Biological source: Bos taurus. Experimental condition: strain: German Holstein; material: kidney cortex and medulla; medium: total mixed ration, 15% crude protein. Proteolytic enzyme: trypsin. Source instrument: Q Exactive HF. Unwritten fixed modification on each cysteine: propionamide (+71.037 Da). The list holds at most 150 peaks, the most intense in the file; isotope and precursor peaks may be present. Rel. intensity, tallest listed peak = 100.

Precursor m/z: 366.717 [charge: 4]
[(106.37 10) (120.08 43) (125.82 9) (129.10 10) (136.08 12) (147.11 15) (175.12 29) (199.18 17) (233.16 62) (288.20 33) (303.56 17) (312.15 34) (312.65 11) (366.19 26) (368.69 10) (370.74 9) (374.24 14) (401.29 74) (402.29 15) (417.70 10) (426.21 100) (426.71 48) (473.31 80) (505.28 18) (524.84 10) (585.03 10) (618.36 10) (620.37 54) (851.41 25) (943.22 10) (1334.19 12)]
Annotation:
y1	175.12
y2	288.20
b5^2+	312.15
b6^2+	368.69
y3	401.29
y3 isotope	402.29
b7-NH3^2+	417.70
b7^2+	426.21
b7^2+ isotope	426.71
b7	851.41
ID: TRHNNLDLVIIR, probability 99%
PTMs: none | Elemental formula: C63H110N22O18 | Species: Bos taurus